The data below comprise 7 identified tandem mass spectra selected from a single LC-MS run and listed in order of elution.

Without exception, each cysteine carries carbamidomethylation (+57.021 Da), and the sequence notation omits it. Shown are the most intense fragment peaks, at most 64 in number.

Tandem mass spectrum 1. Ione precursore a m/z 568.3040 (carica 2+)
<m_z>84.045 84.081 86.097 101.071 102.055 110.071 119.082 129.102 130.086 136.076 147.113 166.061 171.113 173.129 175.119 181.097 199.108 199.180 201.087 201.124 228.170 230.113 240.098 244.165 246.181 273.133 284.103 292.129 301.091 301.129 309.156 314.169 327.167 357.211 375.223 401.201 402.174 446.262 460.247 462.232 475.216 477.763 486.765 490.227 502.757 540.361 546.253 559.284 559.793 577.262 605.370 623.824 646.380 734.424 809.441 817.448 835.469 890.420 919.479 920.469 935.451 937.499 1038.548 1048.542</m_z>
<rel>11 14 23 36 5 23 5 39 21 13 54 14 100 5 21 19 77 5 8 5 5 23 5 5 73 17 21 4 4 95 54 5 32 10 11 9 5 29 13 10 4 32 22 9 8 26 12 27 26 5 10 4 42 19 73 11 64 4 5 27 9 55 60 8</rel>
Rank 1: PTQYSLAEVK
Confidence: confident, 99%
Error: +1.2 ppm
Bonds covered: 9 of 9
Stretches of unproven order: none
Annotated peaks: E-H2O immonium at 84.05, K-NH3 immonium at 84.08, L/I immonium at 86.10, Q immonium at 101.07, E immonium at 102.06, y1-H2O at 129.10, y1-NH3 at 130.09, Y immonium at 136.08, y1 at 147.11, a2 at 171.11, int(SL-CO) at 173.13, b2-H2O at 181.10, b2 at 199.11, int(AE) at 201.09, int(SL) at 201.12, y2-H2O at 228.17, int(TQ) at 230.11, y2 at 246.18, int(QY) at 292.13, b3-H2O at 309.16, int(LAE) at 314.17, b3 at 327.17, y3-H2O at 357.21, y3 at 375.22, int(SLAE) at 401.20, y4 at 446.26, y8-H2O++ at 460.25, a4 at 462.23, b4 at 490.23, precursor-NH3++ at 559.79, b5 at 577.26, y6 at 646.38, y7 at 809.44, b8 at 890.42, y8-NH3 at 920.47, y8 at 937.50, y9 at 1038.55

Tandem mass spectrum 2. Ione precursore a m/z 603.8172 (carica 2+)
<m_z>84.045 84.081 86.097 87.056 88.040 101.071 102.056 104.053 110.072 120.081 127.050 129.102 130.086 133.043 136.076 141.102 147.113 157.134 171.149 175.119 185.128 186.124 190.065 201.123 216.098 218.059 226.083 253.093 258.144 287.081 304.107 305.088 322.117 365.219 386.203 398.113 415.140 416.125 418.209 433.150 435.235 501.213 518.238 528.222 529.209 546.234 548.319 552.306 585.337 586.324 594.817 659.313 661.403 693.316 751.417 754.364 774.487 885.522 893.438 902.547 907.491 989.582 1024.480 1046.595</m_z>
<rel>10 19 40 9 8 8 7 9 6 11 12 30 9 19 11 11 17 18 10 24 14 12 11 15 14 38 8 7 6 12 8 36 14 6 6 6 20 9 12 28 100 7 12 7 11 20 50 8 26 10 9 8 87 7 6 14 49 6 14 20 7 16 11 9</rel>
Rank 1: CGSQIIIPYR
Confidence: confident, 99%
Error: -2.3 ppm
Bonds covered: 8 of 9
Stretches of unproven order: P8-Y9
Annotated peaks: Q-NH3 immonium at 84.05, L/I immonium at 86.10, Q immonium at 101.07, a1 at 133.04, Y immonium at 136.08, y1 at 175.12, a2 at 190.07, int(SQ) at 216.10, b2 at 218.06, b3-H2O at 287.08, b3 at 305.09, int(GSQI) at 386.20, b4-H2O at 415.14, b4-NH3 at 416.13, y3-NH3 at 418.21, b4 at 433.15, y3 at 435.24, a5 at 518.24, b5-H2O at 528.22, b5-NH3 at 529.21, b5 at 546.23, y4 at 548.32, precursor-H2O++ at 594.82, b6 at 659.31, y5 at 661.40, y6 at 774.49, y7-NH3 at 885.52, y7 at 902.55, y8 at 989.58, y9 at 1046.60

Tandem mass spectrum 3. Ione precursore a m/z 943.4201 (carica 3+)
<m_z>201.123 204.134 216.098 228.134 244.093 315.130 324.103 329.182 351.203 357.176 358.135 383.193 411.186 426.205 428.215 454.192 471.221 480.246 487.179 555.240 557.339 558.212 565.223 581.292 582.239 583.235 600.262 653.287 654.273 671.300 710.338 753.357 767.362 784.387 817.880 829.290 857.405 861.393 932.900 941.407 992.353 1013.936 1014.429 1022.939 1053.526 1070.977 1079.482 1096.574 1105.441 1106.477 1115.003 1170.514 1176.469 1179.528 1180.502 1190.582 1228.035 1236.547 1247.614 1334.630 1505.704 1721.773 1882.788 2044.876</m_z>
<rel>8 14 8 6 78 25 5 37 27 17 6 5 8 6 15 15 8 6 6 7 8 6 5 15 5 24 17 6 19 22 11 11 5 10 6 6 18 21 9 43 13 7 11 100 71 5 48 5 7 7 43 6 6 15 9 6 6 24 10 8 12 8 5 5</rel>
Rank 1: AGDINEAIYCSEGNSGHPVFETEFGK
Confidence: confident, 99%
Error: -0.4 ppm
Bonds covered: 20 of 25
Stretches of unproven order: A1-D3, G13-N14, P18-V19, G25-K26
Annotated peaks: y2 at 204.13, a3 at 216.10, int(IN) at 228.13, b3 at 244.09, int(NEA) at 315.13, int(YC) at 324.10, a4 at 329.18, y3 at 351.20, b4 at 357.18, int(INEA) at 428.22, b5-NH3 at 454.19, b5 at 471.22, y4 at 480.25, y5 at 581.29, b6-NH3 at 583.24, b6 at 600.26, b7-H2O at 653.29, b7-NH3 at 654.27, b7 at 671.30, y6 at 710.34, y14++ at 753.36, b8-NH3 at 767.36, b8 at 784.39, y15++ at 817.88, y7 at 857.41, y16++ at 861.39, y17-NH3++ at 932.90, y17++ at 941.41, y18-H2O++ at 1013.94, y18-NH3++ at 1014.43, y18++ at 1022.94, y9 at 1053.53, y19-NH3++ at 1070.98, y19++ at 1079.48, y20-NH3++ at 1106.48, y20++ at 1115.00, y21-H2O++ at 1170.51, y21++ at 1179.53, y10 at 1190.58, y22-NH3++ at 1228.04, y22++ at 1236.55, y11 at 1247.61, y12 at 1334.63, y14 at 1505.70, y16 at 1721.77, y18 at 2044.88

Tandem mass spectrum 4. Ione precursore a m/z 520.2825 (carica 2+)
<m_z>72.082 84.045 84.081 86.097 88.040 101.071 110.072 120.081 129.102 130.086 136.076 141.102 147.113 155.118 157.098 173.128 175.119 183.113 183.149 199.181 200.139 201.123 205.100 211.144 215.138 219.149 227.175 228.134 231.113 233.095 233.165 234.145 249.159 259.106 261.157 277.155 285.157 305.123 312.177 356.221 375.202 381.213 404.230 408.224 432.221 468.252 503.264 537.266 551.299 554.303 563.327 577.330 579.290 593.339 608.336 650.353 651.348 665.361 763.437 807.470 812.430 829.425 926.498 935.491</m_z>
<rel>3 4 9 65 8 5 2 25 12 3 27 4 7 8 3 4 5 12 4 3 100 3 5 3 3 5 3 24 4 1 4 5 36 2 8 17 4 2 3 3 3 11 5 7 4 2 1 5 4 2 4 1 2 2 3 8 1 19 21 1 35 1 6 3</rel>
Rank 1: NIFGGGLFSK
Confidence: confident, 99%
Error: +0.6 ppm
Bonds covered: 6 of 9
Stretches of unproven order: N1-I2, G5-L7
Annotated peaks: K-NH3 immonium at 84.08, L/I immonium at 86.10, F immonium at 120.08, y1-H2O at 129.10, y1-NH3 at 130.09, y1 at 147.11, a2 at 200.14, b2 at 228.13, y2 at 234.15, int(GGGL) at 285.16, b3 at 375.20, y3 at 381.21, a4 at 404.23, b4 at 432.22, y6 at 608.34, y7 at 665.36, y8 at 812.43

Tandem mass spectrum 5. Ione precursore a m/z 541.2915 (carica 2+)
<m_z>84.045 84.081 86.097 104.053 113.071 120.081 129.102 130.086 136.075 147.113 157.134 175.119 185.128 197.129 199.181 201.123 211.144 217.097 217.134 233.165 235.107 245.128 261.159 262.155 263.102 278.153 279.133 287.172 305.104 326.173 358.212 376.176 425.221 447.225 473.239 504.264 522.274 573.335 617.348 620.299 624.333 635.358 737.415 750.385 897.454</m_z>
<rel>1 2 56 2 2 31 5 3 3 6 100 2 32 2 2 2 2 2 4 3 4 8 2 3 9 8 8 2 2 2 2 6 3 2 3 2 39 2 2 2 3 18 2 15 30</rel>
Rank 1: AIFDLPFMK
Confidence: confident, 99%
Error: +0.6 ppm
Bonds covered: 7 of 8
Stretches of unproven order: A1-I2
Annotated peaks: K-NH3 immonium at 84.08, L/I immonium at 86.10, M immonium at 104.05, F immonium at 120.08, y1-H2O at 129.10, y1-NH3 at 130.09, y1 at 147.11, a2 at 157.13, b2 at 185.13, int(LP) at 211.14, int(PF-CO) at 217.13, int(IF-CO) at 233.17, int(FD-CO) at 235.11, int(PF) at 245.13, int(IF) at 261.16, int(FD) at 263.10, y2 at 278.15, int(DLP) at 326.17, int(LPF) at 358.21, y3 at 425.22, b4 at 447.23, int(FDLP) at 473.24, y4-H2O at 504.26, y4 at 522.27, y5 at 635.36, y6 at 750.39, y7 at 897.45

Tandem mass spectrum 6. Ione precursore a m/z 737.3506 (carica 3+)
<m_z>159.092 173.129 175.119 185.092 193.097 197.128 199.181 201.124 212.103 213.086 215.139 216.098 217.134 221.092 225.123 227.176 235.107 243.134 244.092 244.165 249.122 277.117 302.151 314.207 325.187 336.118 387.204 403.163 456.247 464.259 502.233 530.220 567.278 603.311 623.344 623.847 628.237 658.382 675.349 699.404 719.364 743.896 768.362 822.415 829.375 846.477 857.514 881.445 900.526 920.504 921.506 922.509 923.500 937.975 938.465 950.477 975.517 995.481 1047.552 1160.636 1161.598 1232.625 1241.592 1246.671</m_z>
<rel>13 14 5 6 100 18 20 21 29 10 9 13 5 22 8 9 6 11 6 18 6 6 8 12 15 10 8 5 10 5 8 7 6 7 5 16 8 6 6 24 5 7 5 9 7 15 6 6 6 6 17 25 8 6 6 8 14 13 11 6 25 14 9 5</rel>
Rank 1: [Gln->pyro-Glu]-QLENCLEVYQQFYDLHK
Confidence: fairly confident, 90%
Error: +6.8 ppm
Bonds covered: 6 of 16
Stretches of unproven order: Q1-L2, E3-C5, L6-V8, Y9-Q10, Y13-K17
Annotated peaks: a2 at 197.13, b2 at 225.12, b5 at 628.24, y5 at 675.35, y6 at 822.42, y7 at 950.48, y9 at 1241.59

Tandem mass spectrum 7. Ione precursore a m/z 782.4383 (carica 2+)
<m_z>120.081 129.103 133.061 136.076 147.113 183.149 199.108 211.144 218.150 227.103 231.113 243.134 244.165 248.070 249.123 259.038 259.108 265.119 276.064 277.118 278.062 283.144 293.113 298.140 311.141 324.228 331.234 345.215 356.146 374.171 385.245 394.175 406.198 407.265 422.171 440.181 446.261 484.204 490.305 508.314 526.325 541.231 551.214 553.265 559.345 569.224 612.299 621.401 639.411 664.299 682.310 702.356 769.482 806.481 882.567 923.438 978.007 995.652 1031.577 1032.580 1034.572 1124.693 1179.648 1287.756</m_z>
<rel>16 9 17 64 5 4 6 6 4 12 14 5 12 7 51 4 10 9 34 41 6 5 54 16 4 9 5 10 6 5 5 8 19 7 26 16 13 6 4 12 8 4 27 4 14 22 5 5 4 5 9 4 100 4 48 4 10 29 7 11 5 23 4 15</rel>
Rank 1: EFYEIIPILTTPK
Confidence: confident, 99%
Error: +1.6 ppm
Bonds covered: 10 of 12
Stretches of unproven order: E1-F2, P7-I8
Annotated peaks: F immonium at 120.08, y1-H2O at 129.10, Y immonium at 136.08, y1 at 147.11, int(IP-CO) at 183.15, int(TP) at 199.11, int(IP) at 211.14, int(EI) at 243.13, y2 at 244.17, a2 at 249.12, b2-H2O at 259.11, int(YE-CO) at 265.12, b2 at 277.12, int(FY-CO) at 283.14, int(YE) at 293.11, int(FY) at 311.14, int(IIP) at 324.23, y3 at 345.22, y7++ at 385.25, int(YEI) at 406.20, b3-H2O at 422.17, b3 at 440.18, y4 at 446.26, int(PILTT) at 526.33, a4 at 541.23, b4-H2O at 551.21, int(FYEI) at 553.27, y5 at 559.35, b4 at 569.22, b5-H2O at 664.30, b5 at 682.31, y7 at 769.48, y8 at 882.57, y9 at 995.65, y10 at 1124.69, y11 at 1287.76

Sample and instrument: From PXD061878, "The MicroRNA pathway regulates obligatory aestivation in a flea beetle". Sample source (organism): Psylliodes chrysocephalus. Whole bodies of four females pooled, urea/thiourea extraction, chloroform/methanol precipitation, trypsin digestion in RapiGest, C18 StageTip cleanup; nano-LC reversed phase on Q Exactive HF, data-dependent top-10 HCD, label-free quantification in MaxQuant. Experimental condition: material: whole body, adult females (pool of 4). Peptides were produced with trypsin as the protease. The data were collected using HCD fragmentation.